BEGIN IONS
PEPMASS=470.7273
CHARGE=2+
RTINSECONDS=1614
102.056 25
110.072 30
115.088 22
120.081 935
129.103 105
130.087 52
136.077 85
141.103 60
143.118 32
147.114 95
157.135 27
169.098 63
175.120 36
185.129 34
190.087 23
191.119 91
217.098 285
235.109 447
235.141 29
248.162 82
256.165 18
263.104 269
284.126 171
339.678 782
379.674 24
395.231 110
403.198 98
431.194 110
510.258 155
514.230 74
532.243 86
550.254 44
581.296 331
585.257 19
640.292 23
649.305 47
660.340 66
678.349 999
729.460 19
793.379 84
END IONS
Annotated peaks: y1 = 147.114; y2 = 248.162; y3 = 395.231; y4 = 510.258; y5 = 581.296; y6 = 678.349; y6++ = 339.678; y7 = 793.379; b2 = 263.104; b4 = 431.194; y1-H2O = 129.103; y1-NH3 = 130.087; y6-H2O = 660.340; a2 = 235.109; a4 = 403.198; internal PA-CO = 141.103; internal PA = 169.098; internal DPA = 284.126; internal PADFT = 532.243; Imm-F = 120.081
Ranked matches:
1) FDPADFTK	firm
Elemental formula: C44H61N9O14
Monoisotopic mass: 939.4338 Da
Intensity explained: 84%
Protein: Metal-dependent carboxypeptidase (C3Y92_08940, A0A4P6HLB2)
Protein positions: 251-258
Observed mass: 939.440 Da
Residues whose order the peaks leave open: none

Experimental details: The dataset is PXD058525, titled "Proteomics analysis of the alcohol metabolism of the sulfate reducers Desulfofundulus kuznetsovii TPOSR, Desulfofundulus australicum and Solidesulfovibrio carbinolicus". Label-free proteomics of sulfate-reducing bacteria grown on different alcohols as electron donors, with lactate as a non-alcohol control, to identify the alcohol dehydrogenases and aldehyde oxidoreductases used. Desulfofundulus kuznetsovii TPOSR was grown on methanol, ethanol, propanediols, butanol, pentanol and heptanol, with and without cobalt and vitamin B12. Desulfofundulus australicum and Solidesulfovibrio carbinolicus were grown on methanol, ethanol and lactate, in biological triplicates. The sample: material: cells; genotype: wild type; treatment: electron donor: methanol; dose: 20 mM; medium: sulfate basal medium with cobalt and vitamin B12; time: mid-exponential phase. Enzyme used for proteolysis: trypsin. Run on Orbitrap Exploris 480, fragmented with HCD.